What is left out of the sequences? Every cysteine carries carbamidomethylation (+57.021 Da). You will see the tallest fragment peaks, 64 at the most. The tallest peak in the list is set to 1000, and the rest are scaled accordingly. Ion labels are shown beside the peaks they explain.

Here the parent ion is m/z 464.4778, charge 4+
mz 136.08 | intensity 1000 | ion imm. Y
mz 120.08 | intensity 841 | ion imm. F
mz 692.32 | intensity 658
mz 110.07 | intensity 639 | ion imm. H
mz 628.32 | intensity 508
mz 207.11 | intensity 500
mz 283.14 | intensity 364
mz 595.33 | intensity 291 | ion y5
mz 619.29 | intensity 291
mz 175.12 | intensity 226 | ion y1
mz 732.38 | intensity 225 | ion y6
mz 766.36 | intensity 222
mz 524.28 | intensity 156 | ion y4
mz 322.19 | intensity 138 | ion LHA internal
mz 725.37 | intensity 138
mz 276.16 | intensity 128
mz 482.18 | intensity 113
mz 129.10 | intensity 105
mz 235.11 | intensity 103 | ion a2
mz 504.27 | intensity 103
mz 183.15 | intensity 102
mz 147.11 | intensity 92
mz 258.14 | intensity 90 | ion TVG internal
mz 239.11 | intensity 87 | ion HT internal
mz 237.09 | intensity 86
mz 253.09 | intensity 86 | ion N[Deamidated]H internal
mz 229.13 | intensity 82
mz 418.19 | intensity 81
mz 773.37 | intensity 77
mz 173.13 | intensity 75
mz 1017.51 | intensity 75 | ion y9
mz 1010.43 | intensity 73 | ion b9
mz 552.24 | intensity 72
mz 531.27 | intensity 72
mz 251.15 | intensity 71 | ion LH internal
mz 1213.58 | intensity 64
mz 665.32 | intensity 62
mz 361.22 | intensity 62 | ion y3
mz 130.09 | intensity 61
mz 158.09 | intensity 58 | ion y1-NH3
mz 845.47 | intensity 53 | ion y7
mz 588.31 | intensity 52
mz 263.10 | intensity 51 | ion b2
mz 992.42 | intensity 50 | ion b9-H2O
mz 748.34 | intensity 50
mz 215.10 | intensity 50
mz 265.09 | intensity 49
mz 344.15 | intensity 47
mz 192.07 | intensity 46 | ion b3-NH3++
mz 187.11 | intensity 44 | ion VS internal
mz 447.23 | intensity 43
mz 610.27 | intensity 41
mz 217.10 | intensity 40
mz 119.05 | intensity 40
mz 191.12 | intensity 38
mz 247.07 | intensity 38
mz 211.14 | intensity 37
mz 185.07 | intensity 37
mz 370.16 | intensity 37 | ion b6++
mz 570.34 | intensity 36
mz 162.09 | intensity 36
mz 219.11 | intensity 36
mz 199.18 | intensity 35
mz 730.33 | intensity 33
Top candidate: FN[Deamidated]HTHTVGDLHAYVSR, very likely
Modified residues: deamidation on N2; Mass error: +0.6 ppm

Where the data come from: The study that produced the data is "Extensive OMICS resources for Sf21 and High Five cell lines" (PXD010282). Organisms in this study: Spodoptera frugiperda and Trichoplusia ni. Conditions of this sample: strain: Sf21; material: cells; extract: tryptic peptides, high pH reversed-phase prefractionated; method: MaxQuant Andromeda peak list, HCD FTMS. Proteolysis was carried out with trypsin. Multiply charged fragments may be listed at their singly charged m/z, since the data were charge-deconvoluted.